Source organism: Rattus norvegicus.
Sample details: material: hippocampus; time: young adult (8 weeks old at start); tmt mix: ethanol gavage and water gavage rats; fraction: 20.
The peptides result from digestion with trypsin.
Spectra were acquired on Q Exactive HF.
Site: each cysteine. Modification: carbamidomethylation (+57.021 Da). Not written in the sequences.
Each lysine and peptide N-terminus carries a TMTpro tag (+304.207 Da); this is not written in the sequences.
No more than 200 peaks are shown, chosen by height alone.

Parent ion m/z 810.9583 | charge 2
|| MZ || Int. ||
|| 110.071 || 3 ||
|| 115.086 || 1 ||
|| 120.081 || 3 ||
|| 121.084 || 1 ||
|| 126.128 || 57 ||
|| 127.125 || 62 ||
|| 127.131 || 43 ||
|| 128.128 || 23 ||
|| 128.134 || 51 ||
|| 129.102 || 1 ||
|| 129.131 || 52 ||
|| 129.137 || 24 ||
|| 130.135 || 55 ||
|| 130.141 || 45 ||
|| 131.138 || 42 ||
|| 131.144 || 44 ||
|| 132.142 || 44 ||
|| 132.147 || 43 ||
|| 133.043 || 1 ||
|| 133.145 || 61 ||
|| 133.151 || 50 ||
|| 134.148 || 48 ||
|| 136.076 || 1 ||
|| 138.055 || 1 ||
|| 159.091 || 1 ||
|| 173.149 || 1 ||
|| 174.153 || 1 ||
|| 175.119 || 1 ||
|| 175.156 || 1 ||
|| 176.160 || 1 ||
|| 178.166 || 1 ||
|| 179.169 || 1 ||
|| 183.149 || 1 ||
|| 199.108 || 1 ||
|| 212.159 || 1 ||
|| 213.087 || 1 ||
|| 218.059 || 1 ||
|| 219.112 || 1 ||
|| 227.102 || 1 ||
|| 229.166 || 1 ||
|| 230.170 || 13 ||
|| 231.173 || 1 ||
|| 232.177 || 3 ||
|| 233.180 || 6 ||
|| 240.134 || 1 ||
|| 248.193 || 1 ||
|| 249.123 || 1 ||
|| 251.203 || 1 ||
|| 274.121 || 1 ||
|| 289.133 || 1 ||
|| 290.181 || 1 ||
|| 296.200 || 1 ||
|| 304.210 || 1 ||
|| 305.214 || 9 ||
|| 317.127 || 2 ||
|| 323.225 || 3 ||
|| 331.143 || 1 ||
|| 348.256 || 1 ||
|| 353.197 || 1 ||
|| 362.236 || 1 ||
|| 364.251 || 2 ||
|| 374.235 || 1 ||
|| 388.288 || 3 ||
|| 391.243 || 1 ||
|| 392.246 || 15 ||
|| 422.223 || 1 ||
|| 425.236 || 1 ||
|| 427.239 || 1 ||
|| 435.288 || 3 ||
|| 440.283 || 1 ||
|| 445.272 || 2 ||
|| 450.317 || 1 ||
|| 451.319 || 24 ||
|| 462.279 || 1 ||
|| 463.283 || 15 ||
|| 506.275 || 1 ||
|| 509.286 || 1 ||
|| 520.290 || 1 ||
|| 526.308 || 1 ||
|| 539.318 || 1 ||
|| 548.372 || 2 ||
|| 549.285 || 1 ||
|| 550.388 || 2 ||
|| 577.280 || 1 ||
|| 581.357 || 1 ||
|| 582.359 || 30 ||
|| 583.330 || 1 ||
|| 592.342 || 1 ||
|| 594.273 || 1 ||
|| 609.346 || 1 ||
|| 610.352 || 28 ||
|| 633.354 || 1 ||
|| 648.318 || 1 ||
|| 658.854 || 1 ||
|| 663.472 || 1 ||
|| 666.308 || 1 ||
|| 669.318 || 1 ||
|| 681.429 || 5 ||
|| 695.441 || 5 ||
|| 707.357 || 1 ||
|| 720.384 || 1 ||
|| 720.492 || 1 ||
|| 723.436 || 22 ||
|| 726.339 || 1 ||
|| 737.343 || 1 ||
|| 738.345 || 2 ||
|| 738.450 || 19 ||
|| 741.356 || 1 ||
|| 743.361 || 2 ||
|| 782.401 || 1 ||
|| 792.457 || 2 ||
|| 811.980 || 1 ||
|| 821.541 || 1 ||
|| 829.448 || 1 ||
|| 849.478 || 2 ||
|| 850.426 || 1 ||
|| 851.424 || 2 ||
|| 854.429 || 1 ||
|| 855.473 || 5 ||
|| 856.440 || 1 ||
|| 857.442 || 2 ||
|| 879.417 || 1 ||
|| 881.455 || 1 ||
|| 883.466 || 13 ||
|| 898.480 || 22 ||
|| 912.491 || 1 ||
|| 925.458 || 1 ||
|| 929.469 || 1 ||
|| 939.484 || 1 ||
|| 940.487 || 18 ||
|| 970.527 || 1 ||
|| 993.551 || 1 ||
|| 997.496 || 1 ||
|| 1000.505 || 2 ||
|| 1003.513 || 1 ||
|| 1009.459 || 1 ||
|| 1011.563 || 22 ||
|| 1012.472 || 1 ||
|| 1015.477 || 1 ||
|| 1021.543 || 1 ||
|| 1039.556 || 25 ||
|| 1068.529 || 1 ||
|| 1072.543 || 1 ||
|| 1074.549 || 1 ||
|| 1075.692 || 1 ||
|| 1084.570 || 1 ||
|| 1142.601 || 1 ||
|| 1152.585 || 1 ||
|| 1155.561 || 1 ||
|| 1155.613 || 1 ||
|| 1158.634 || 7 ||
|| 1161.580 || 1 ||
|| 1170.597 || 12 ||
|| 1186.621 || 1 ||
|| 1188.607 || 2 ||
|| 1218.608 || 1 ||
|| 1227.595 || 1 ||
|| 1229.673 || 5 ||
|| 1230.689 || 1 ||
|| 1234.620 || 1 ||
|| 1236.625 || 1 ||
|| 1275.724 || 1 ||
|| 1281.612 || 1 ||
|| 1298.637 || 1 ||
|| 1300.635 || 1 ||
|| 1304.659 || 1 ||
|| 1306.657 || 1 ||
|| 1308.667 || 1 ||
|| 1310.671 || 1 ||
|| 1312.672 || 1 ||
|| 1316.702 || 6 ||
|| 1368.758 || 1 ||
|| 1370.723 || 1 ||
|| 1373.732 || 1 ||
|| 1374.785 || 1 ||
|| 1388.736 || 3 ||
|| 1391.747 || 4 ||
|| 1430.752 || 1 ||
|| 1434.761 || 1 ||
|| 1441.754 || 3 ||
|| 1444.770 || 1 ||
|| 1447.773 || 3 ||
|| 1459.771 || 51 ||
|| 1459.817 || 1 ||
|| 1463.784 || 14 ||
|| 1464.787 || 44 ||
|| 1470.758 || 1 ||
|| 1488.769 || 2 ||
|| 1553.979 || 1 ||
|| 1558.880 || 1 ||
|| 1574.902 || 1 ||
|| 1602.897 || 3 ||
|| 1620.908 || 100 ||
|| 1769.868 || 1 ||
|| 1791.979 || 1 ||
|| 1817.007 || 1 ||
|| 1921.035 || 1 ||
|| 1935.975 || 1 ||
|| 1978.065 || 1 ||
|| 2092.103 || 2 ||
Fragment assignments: 451.32 is y1; 582.36 is y2; 681.43 is y3; 738.45 is y4; 898.48 is y5; 1011.56 is y6; 1158.63 is y7; 1229.67 is y8; 392.25 is b1; 463.28 is b2; 610.35 is b3; 723.44 is b4; 883.47 is b5; 940.49 is b6; 1039.56 is b7; 1170.60 is b8; 881.46 is y5-NH3; 445.27 is b2-H2O; 592.34 is b3-H2O; 1021.54 is b7-H2O; 1152.59 is b8-H2O; 364.25 is a1; 435.29 is a2; 695.44 is a4; 855.47 is a5; 912.49 is a6; 1142.60 is a8; 1620.91 is p; 218.06 is CG internal; 219.11 is AF internal; 274.12 is LC internal; 317.13 is CGV internal; 331.14 is LCG internal; 120.08 is F immonium; 133.04 is C(cam) immonium; 305.21 is tag ion; 126.13 is reporter ion; 127.13 is reporter ion; 127.13 is reporter ion; 128.13 is reporter ion; 128.13 is reporter ion; 129.13 is reporter ion; 129.14 is reporter ion; 130.14 is reporter ion; 130.14 is reporter ion; 131.14 is reporter ion; 131.14 is reporter ion; 132.14 is reporter ion; 132.15 is reporter ion; 133.15 is reporter ion; 133.15 is reporter ion; 134.15 is reporter ion; 121.08 is F immonium M+1
Best match: SAFLCGVMK, 99%
Modifications: only the fixed ones
Monoisotopic mass: 1619.9025 Da
Error: -0.2 ppm
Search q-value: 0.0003
Precursor neutral mass: 1619.902 Da
Stretches of unproven order: none